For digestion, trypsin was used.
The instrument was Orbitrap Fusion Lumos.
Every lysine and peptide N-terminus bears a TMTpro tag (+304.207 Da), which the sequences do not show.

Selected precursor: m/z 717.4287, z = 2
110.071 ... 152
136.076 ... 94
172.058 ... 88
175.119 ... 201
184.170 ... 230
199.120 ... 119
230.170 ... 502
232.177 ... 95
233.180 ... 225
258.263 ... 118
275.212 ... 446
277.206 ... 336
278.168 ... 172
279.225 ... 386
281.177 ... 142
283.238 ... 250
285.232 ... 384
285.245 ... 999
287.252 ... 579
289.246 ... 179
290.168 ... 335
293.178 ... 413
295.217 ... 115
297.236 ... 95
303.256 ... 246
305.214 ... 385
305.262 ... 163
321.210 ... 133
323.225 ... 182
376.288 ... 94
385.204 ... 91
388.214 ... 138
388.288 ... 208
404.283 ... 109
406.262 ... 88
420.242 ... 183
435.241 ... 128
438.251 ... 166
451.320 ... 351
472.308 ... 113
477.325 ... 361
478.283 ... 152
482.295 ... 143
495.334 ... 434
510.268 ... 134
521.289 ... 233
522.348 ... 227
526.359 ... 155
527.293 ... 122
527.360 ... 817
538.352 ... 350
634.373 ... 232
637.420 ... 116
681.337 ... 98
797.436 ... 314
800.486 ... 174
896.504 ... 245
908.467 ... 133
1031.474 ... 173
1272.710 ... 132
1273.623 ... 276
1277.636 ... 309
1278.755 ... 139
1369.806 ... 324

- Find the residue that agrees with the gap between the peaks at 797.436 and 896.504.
  Peak-to-peak difference 99.068; matches valine (V), residue mass 99.068.

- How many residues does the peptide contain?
  The peptide is 7 residues long.

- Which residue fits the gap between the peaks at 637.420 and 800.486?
  The spacing of 163.066 matches tyrosine (Y), whose residue mass is 163.063.

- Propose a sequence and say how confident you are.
  - DTLYVSK 99%

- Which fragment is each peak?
  imm Y = 136.076; cleaved tag = 305.214; b1 = 420.242; y1 = 451.320; b2 = 521.289; y2 = 538.352; b3 = 634.373; y3 = 637.420; b4 = 797.436; y4 = 800.486; b5 = 896.504